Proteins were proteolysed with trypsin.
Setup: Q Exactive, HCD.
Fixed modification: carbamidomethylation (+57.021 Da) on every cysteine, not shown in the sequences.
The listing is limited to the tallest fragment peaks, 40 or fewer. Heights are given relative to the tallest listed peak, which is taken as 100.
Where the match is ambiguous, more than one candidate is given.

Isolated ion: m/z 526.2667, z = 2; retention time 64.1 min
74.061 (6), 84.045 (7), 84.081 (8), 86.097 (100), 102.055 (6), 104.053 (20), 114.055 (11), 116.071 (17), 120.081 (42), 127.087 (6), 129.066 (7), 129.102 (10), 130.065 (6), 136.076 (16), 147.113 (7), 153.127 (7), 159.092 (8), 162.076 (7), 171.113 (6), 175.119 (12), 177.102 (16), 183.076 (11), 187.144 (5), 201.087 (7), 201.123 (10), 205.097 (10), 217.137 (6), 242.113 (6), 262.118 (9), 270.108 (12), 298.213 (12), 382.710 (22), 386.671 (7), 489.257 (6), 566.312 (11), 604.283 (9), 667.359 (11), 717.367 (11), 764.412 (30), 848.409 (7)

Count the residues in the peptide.
Length: 9 residues.

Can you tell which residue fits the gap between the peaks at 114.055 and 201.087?
The residue mass of serine (S) is 87.032, which matches the gap of 87.032.

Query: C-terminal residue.
Arginine, R.

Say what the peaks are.
175.119 → y1 +R
566.312 → y4 +FLM
667.359 → y5 +T
764.412 → y6 +P
382.710 → y6²⁺
114.055 → b1 +(+42.01)-A
201.087 → b2 +S
183.076 → b2-H2O
270.108 → b3-H2O
74.061 → imm T
86.097 → imm L/I
104.053 → imm M
120.081 → imm F

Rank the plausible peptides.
{"(+42.01)-ASSPTFLMR": "99%"}

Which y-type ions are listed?
y1, y4, y5 and y6.

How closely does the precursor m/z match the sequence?
Theory gives m/z 526.2657; the error is then +1.9 ppm.

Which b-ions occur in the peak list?
b1 and b2.

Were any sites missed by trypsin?
Zero missed sites.